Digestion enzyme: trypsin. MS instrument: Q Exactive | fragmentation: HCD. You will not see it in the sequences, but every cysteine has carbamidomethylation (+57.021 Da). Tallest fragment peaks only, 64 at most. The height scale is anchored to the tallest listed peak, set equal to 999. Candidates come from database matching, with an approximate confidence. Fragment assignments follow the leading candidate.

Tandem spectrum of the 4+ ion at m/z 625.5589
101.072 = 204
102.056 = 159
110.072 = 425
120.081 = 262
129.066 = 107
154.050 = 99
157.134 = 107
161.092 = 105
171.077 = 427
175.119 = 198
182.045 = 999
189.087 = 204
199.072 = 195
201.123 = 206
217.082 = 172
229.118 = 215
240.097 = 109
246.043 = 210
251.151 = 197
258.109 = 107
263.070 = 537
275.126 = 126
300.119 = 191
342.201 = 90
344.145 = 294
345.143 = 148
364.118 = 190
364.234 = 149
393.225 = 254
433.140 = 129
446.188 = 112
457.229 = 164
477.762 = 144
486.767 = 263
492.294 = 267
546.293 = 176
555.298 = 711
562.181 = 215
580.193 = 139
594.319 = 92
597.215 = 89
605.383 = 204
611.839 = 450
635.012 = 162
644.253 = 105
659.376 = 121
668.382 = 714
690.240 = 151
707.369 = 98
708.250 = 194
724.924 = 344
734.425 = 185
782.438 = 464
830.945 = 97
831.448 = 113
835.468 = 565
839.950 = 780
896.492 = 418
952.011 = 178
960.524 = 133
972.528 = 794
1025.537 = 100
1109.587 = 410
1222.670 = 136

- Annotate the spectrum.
  175.119 = y1, 393.225 = y3, 492.294 = y4, 605.383 = y5, 734.425 = y6, 835.468 = y7, 972.528 = y8, 486.767 = y8^2, 1109.587 = y9, 555.298 = y9^2, 1222.670 = y10, 611.839 = y10^2, 668.382 = y11^2, 724.924 = y12^2, 782.438 = y13^2, 839.950 = y14^2, 896.492 = y15^2, 960.524 = y16^2, 263.070 = b2, 364.118 = b3, 580.193 = b5, 708.250 = b6, 477.762 = y8-H2O^2, 546.293 = y9-H2O^2, 659.376 = y11-H2O^2, 830.945 = y14-H2O^2, 952.011 = y16-NH3^2, 199.072 = b2-CH4SO, 300.119 = b3-CH4SO, 433.140 = b4-H2O, 562.181 = b5-H2O, 644.253 = b6-CH4SO, 690.240 = b6-H2O, 161.092 = internal TS-CO, 171.077 = internal TS-H2O, 189.087 = internal TS, 201.123 = internal LD-CO, 217.082 = internal SE, 229.118 = internal LD, 240.097 = internal EQ-H2O, 251.151 = internal LH, 258.109 = internal EQ, 275.126 = internal HH, 342.201 = internal DIL, 344.145 = internal LDD, 345.143 = internal SEQ, 364.234 = internal LLH, 446.188 = internal TSEQ, 457.229 = internal LDDI, 101.072 = imm. Q, 102.056 = imm. E, 110.072 = imm. H, 120.081 = imm. F, 831.448 = y14-H2O^2 M+1

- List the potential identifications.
  DM[+15.9949]TSEQLDDILLHHTEIVFAR
Chance of being right: 99%
Could also be: none found

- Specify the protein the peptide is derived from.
  Sodium/potassium-transporting ATPase subunit alpha-1 (ATP1A1, P09572, Gallus gallus), residues 670 to 690 (not unique: other genes encoding it, 1).

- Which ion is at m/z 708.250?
  m/z 708.250 represents b6, namely the first 6 residues (DMTSEQ), charge 1+.